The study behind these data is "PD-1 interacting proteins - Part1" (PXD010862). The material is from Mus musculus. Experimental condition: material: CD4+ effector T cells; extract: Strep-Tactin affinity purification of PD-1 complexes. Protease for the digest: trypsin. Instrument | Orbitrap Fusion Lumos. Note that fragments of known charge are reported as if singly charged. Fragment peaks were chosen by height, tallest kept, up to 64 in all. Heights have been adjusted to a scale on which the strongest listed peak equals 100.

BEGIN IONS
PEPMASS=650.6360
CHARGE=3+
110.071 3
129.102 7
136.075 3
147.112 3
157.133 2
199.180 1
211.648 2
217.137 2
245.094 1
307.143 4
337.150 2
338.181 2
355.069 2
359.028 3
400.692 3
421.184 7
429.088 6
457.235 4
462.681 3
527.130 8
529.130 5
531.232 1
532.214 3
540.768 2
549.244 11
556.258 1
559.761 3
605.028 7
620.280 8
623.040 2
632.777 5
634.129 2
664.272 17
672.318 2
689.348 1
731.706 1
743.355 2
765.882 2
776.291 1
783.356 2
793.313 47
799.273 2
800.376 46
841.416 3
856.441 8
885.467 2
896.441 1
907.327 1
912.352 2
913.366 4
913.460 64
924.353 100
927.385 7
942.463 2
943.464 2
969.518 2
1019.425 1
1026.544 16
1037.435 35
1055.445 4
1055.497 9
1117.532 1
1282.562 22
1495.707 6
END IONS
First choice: KLE(cam)EDQIIMEDQNC(cam)K
How sure: 25%
Runners-up: KLEE(cam)DQIIMEDQNC(cam)K, 25%; KLEED(cam)QIIMEDQNC(cam)K, 15%; (cam)-KLEEDQIIMEDQNC(cam)K, 5%
Same sequence; the site is what is uncertain.
Neutral mass: 1948.886 Da
Assignments (first sequence): y1-H2O 129.10; y1 147.11; y2 307.14; b6 2+ 400.69; y3 421.18; b7 2+ 457.24; y7 2+ 462.68; y4-H2O 531.23; y4-NH3 532.21; y4 549.24; y5 664.27; b5 672.32; y6-NH3 776.29; b6-NH3 783.36; y6 793.31; b6 800.38; a7 885.47; b7-NH3 896.44; y7-NH3 907.33; b7 913.46; y7 924.35; y8-H2O 1019.43; b8 1026.54; y8 1037.44